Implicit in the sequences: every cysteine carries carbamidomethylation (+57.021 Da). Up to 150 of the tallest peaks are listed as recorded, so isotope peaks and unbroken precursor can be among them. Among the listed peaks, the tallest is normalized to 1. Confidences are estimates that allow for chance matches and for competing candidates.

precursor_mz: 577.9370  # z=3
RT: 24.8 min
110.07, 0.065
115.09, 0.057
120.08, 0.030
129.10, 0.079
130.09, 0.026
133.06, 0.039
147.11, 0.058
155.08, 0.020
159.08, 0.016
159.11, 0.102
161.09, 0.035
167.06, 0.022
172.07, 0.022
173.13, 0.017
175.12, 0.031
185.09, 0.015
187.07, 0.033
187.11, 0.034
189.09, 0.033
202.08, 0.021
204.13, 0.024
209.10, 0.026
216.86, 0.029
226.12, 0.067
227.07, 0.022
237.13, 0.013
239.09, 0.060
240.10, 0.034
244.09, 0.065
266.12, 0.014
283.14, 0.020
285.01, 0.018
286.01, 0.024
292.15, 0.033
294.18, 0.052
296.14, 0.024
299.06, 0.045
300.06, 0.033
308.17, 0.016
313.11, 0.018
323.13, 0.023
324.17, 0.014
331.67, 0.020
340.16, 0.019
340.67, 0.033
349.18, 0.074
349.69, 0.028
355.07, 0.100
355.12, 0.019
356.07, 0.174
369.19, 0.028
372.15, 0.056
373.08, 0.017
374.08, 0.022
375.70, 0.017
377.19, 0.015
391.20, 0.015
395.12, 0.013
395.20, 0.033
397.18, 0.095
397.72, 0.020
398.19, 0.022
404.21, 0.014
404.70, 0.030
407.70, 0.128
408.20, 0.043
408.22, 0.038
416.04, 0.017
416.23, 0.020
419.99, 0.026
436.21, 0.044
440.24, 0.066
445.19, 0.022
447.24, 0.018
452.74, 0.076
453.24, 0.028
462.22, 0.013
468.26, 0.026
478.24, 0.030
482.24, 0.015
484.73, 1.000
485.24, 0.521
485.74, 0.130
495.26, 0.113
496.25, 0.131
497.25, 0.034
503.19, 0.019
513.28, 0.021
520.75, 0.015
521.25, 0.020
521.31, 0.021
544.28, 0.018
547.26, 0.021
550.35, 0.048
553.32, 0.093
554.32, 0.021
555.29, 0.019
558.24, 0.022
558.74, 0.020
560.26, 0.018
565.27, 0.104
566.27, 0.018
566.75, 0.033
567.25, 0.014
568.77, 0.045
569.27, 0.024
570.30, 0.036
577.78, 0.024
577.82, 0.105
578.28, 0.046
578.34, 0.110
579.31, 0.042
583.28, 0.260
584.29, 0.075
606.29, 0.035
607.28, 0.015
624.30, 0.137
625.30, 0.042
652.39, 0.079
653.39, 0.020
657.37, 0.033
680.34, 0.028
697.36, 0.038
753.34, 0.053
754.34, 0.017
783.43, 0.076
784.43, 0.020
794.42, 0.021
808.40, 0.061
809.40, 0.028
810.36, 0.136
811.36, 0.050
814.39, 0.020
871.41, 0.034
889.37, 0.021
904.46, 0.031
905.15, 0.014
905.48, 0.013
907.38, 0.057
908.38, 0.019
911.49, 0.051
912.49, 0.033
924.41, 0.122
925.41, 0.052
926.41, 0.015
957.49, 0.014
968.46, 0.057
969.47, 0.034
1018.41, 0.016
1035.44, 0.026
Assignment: TSAHVSPQNGEESNFK
ID confidence: near certain
Modified residues: none; Precursor error: +1.8 ppm; Share of listed intensity explained: 33%; Cleavages seen: 13 of 15; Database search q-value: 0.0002; Organism: Phaffia rhodozyma; Order not shown by the fragments: T1-S2, A3-H4
Fragment matches: 110.07 imm. H, 120.08 imm. F, 129.10 y1-H2O, 130.09 y1-NH3, 147.11 y1, 161.09 a2, 189.09 b2, 283.14 b6-H2O²⁺, 292.15 b6²⁺, 294.18 y2, 296.14 internal-SAH, 308.17 internal-AHV, 324.17 internal-HVS, 331.67 b7-H2O²⁺, 340.16 internal-PQN, 340.67 b7²⁺, 391.20 y3-NH3, 395.20 internal-SAHV, 397.18 b4, 398.19 b4 M+1, 404.70 b8²⁺, 408.22 y3, 468.26 a5, 495.26 y4, 496.25 b5, 497.25 b5 M+1, 555.29 a6, 565.27 b6-H2O, 566.27 b6-H2O M+1, 566.75 y10-NH3²⁺, 567.25 y10-NH3²⁺ M+1, 583.28 b6, 584.29 b6 M+1, 606.29 y5-H2O, 624.30 y5, 625.30 y5 M+1, 680.34 b7, 753.34 y6, 754.34 y6 M+1, 808.40 b8, 809.40 b8 M+1, 810.36 y7, 811.36 y7 M+1, 907.38 y8-NH3, 908.38 y8-NH3 M+1, 924.41 y8, 925.41 y8 M+1, 926.41 y8 M+2, 1035.44 y9-NH3

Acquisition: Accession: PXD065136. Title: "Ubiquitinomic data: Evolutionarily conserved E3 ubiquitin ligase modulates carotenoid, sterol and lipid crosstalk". Organism(s): Phaffia rhodozyma. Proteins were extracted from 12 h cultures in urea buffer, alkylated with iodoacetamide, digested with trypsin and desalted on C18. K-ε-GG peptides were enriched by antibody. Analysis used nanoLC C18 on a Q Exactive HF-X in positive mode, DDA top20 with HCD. Experimental condition: strain: CBS 6938; genotype: wild type; material: cells; time: 12 h culture; extract: K-ε-GG ubiquitin remnant peptide enrichment. Cleavage enzyme: trypsin. Spectra were recorded on Q Exactive HF-X using HCD fragmentation.